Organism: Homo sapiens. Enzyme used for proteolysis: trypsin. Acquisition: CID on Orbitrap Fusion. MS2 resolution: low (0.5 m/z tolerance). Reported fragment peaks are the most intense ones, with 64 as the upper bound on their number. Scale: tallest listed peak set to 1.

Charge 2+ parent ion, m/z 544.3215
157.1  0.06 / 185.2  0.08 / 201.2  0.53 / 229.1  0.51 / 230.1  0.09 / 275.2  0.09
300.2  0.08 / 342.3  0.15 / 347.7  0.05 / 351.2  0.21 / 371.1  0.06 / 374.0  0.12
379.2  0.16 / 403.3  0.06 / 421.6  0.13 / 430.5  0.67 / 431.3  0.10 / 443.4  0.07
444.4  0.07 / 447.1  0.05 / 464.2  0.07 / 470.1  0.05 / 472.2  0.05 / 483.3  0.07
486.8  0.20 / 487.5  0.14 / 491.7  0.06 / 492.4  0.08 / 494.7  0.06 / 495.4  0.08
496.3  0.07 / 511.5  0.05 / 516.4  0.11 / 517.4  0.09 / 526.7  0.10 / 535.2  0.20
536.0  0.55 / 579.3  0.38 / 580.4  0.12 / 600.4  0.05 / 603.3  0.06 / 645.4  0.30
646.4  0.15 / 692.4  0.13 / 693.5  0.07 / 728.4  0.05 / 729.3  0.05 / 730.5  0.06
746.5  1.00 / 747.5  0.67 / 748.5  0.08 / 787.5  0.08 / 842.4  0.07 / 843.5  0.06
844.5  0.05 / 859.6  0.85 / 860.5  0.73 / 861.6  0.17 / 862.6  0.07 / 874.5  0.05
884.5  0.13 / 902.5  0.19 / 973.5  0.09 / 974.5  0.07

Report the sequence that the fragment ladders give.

The neutral mass of the precursor (m/z 544.3215, 2+) is 1086.628 Da.

y series, read from the C-terminus, starting from water plus a proton (19.018):
y2 275.2: +256.2 = a gap consistent with K/Q + K/Q
y3 403.3: +128.1 = K/Q
y4 516.4: +113.1 = L/I
y5 645.4: +129.0 = E
y6 746.5: +101.1 = T
y7 859.6: +113.1 = L/I
Subtract the last y ion from the whole peptide (MH+): 228.0 = a gap, perhaps D + L/I, or E + V, or M + P, or N + N

b fragments, read from the N-terminus, starting with one proton (1.007):
b2 229.1: +228.1 = a gap, perhaps D + L/I, or E + V, or M + P, or N + N
b3 342.3: +113.2 = L/I
b4 443.4: +101.1 = T

The steps fix [228.1]LTEL(K/Q)[256.2], where a mass stands for residues that they leave open. L stands for leucine or isoleucine, which have the same mass.

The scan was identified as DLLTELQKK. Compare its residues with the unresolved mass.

DL weighs 228.111, for the gap of 228.1.
KK weighs 256.190, for the gap of 256.2.
Total: 1086.628 Da calculated, 1086.628 Da from the precursor.

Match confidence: 0.99
Identified fragments: 201.2 a2; 229.1 b2; 275.2 y2; 342.3 b3; 374.0 y6++; 403.3 y3; 430.5 y7++; 443.4 b4; 486.8 y8++; 516.4 y4; 535.2 p-H2O++; 645.4 y5; 646.4 y5 M+1; 728.4 y6-H2O; 746.5 y6; 842.4 y7-NH3; 859.6 y7